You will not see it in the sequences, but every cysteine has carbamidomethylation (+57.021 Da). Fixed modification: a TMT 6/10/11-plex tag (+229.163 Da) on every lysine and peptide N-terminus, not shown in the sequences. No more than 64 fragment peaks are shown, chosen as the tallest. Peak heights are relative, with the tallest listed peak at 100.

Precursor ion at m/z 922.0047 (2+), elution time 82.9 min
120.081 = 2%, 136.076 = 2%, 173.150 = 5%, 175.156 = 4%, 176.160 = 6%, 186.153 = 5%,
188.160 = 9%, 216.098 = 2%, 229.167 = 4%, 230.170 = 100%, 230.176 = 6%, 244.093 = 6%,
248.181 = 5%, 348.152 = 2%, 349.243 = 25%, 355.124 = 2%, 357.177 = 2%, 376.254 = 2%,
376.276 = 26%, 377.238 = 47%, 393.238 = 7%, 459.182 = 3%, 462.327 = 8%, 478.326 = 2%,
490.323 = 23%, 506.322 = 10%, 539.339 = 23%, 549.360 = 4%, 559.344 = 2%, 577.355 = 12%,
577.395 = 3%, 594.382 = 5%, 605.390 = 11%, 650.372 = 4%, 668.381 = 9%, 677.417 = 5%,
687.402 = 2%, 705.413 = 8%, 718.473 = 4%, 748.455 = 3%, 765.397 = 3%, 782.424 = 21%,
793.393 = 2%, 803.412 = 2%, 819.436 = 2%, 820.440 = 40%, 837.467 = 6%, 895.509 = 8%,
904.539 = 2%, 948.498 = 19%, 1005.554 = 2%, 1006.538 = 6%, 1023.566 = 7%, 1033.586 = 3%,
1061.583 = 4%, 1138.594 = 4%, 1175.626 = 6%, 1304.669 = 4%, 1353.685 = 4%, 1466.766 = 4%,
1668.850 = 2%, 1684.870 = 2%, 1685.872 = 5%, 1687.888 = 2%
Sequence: FLSQDQINEYK
ID confidence: almost certain
Mods: only the fixed ones; Molecular formula: C78[13C]8H133N17[15N]2O25; Precursor error: +1.1 ppm; From protein: Calmodulin-like protein 4 (CALML4, Q96GE6); Residues: 47-57; Organism: Homo sapiens; Measured neutral mass: 1841.995 Da; Order not shown by the fragments: none
Fragment annotation: [(230.170, "tag ion"), (377.238, "b1"), (820.440, "b5"), (376.276, "y1"), (349.243, "a1"), (490.323, "b2"), (539.339, "y2"), (782.424, "y4"), (948.498, "b6"), (577.355, "b3"), (668.381, "y3"), (705.413, "b4"), (895.509, "y5"), (462.327, "a2"), (1023.566, "y6"), (244.093, "internal QD"), (1006.538, "y6-17"), (1175.626, "b8"), (677.417, "a4"), (1061.583, "b7"), (1304.669, "b9"), (650.372, "y3-18"), (1138.594, "y7"), (1353.685, "y9"), (549.360, "a3"), (1466.766, "y10"), (765.397, "y4-17"), (459.182, "internal SQDQ"), (1033.586, "a7"), (216.098, "internal SQ"), (1005.554, "y6-18"), (559.344, "b3-18"), (136.076, "immonium Y"), (120.081, "immonium F"), (803.412, "b5-17"), (357.177, "internal DQI"), (687.402, "b4-18")]

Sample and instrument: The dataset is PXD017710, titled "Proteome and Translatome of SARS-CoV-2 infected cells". The sample was taken from Homo sapiens. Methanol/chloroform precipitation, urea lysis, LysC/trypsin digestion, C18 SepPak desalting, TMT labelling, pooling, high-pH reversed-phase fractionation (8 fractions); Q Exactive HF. The enzyme used for digestion was trypsin. MS2 spectra: HCD, acquired on Q Exactive HF.